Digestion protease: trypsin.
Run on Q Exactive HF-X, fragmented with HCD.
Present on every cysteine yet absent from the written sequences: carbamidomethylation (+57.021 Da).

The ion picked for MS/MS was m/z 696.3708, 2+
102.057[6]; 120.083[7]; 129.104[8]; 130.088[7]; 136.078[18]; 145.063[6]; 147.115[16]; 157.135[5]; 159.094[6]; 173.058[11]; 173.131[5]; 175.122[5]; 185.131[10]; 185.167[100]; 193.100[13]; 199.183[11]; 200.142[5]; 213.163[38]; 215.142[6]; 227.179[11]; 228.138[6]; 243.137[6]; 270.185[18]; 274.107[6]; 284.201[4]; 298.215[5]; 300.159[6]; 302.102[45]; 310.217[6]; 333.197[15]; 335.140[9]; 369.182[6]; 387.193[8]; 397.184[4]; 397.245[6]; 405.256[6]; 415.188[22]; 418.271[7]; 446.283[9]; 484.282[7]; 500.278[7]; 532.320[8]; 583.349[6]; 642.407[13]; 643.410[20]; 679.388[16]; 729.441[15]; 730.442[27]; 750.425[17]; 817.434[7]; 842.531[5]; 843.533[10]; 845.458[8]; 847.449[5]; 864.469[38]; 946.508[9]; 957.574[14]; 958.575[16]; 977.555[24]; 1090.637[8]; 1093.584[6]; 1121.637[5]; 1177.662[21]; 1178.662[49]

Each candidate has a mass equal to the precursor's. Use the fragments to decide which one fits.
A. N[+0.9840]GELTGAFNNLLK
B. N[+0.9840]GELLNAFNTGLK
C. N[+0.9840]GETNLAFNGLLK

Best fit: B

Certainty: very strong, 98%
Fragment annotation: 147.115 is y1, 418.271 is y4, 532.320 is y5, 679.388 is y6, 750.425 is y7, 864.469 is y8, 977.555 is y9, 1090.637 is y10, 173.058 is b2, 302.102 is b3, 415.188 is b4, 129.104 is y1-H2O, 130.088 is y1-NH3, 847.449 is y8-NH3, 145.063 is a2, 274.107 is a3, 387.193 is a4, 300.159 is int(GEL), 102.057 is immonium E, 120.083 is immonium F